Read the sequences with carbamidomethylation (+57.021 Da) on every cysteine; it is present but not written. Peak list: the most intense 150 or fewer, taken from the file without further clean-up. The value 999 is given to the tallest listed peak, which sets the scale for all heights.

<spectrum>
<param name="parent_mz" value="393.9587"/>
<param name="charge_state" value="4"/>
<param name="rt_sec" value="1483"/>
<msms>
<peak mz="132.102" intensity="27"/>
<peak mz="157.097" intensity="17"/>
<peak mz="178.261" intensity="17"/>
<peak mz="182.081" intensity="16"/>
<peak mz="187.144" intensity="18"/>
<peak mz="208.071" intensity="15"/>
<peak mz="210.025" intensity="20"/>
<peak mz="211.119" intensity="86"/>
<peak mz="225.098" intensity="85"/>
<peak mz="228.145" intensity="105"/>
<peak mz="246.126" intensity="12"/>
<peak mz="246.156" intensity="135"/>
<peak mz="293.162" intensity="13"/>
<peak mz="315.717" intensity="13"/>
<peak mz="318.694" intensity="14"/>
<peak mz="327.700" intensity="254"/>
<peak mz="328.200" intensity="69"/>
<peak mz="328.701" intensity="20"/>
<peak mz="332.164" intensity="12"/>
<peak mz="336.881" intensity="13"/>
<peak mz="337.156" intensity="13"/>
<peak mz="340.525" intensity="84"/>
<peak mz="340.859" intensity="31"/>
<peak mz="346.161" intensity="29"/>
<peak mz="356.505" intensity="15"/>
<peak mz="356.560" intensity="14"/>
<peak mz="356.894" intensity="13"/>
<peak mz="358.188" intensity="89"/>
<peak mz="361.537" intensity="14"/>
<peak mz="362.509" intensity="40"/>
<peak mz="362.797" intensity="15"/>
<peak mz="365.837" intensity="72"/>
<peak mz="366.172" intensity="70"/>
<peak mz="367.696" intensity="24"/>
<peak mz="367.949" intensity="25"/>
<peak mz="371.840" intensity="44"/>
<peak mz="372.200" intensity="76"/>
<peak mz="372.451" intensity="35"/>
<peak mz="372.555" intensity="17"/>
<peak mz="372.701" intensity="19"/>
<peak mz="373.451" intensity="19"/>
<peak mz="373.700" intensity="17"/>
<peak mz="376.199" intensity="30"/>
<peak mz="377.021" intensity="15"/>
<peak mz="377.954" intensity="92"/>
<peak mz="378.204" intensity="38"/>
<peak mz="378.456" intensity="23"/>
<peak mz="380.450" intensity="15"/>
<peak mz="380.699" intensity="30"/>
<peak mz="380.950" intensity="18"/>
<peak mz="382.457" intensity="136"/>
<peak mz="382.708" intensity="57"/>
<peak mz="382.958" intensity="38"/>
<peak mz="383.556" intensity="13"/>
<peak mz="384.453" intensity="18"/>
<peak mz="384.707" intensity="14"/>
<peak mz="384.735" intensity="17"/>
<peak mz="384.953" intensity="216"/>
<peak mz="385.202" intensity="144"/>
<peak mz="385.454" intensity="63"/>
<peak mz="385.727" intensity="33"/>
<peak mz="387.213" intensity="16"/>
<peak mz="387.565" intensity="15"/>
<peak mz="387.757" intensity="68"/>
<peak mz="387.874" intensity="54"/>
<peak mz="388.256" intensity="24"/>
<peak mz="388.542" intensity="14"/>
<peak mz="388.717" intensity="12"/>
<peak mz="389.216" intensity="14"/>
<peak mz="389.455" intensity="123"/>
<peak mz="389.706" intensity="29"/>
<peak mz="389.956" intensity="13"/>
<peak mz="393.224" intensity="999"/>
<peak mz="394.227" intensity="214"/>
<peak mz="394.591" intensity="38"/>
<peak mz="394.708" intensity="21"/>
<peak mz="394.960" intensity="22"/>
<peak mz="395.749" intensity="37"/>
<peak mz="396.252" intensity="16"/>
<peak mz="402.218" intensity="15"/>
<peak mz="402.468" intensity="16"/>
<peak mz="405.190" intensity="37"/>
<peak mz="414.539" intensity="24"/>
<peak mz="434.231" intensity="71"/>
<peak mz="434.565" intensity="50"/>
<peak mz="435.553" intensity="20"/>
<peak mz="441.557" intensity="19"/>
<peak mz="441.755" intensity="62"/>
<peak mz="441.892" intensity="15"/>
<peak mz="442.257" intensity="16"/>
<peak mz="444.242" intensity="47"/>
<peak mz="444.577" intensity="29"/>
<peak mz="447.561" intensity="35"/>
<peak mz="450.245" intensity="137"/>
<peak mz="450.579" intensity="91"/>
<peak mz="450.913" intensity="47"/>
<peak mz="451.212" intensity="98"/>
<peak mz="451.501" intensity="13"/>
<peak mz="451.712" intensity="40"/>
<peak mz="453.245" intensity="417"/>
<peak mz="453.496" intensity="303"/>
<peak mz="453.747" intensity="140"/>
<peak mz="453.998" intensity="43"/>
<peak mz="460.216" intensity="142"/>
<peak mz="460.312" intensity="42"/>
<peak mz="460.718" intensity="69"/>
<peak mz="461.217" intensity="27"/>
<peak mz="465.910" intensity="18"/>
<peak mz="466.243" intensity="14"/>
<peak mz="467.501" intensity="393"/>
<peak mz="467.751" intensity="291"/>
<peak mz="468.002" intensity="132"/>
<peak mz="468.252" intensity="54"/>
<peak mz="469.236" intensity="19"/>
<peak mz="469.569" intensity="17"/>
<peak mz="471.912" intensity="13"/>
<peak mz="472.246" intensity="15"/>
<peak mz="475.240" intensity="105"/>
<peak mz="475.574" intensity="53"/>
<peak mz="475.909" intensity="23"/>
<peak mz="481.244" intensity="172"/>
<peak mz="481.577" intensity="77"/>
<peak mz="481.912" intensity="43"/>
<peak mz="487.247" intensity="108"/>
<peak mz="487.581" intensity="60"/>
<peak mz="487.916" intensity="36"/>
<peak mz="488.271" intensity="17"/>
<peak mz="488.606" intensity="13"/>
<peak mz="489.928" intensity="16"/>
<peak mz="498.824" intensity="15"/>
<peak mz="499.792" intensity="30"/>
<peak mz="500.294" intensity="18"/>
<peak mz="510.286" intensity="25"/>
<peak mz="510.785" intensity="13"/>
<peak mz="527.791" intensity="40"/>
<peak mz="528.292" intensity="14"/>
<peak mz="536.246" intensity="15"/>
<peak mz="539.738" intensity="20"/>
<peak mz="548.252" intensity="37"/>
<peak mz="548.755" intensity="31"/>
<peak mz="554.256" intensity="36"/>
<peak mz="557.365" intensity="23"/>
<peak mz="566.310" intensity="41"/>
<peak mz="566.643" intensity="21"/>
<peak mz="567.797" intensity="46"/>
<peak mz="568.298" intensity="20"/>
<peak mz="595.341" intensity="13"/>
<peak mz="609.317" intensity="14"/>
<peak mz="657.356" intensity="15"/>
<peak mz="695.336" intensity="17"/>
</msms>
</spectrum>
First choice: SHTIDHLDGHKVTL
Assignment confidence: very high, 99%
PTMs: none | Monoisotopic mass: 1571.8056 Da | Precursor mass error: +0.1 ppm | Explained intensity: 26% | Backbone bonds with an ion: 10 of 13 | Source protein: Uncharacterized protein (CHLRE_07g320150v5, A8I6Y0) | Residues: 281-294 | Organism: Chlamydomonas reinhardtii | Neutral mass: 1571.806 Da
Ions assigned: 132.102 y1, 225.098 b2, 318.694 y6-H2O(2+), 327.700 y6(2+), 328.200 y6(2+) iso1, 328.701 y6(2+) iso2, 337.156 b6-H2O(2+), 340.525 y9(3+), 340.859 y9(3+) iso1, 346.161 b6(2+), 371.840 b10(3+), 372.200 y13(4+), 372.451 y13(4+) iso1, 372.701 y13(4+) iso2, 389.455 precursor-H2O(4+), 389.706 precursor-NH3(4+), 389.956 precursor-NH3(4+) iso1, 414.539 b11(3+), 441.755 y8(2+), 442.257 y8(2+) iso1, 447.561 b12(3+), 450.245 y12(3+), 450.579 y12(3+) iso1, 450.913 y12(3+) iso2, 451.212 b8-H2O(2+), 451.712 b8-H2O(2+) iso1, 460.216 b8(2+), 460.312 y4, 460.718 b8(2+) iso1, 461.217 b8(2+) iso2, 481.244 b13(3+), 481.577 b13(3+) iso1, 481.912 b13(3+) iso2, 510.286 y9(2+), 510.785 y9(2+) iso1, 536.246 b5-H2O, 548.252 b10-H2O(2+), 548.755 b10-H2O(2+) iso1, 554.256 b5, 567.797 y10(2+), 568.298 y10(2+) iso1

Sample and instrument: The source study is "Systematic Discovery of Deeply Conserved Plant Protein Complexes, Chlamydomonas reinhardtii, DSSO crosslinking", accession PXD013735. This one is from Chlamydomonas reinhardtii. Co-fractionation and crosslinking mass spectrometry to discover conserved protein complexes in Chlamydomonas reinhardtii. A native cell extract was separated by size exclusion chromatography. Each fraction was crosslinked with DSSO and digested with trypsin or chymotrypsin, and each digest was run twice. Recorded for this sample: run type: fraction series; strain: UTEX 90; material: whole-cell native extract; treatment: DSSO crosslinking (0.5 mM, 1 hour); extract: size exclusion chromatography fraction of native extract; fraction: SEC fraction 14. Digestion: chymotrypsin. The peptide ions were fragmented by CID; the mass spectrometer was Orbitrap Fusion Lumos.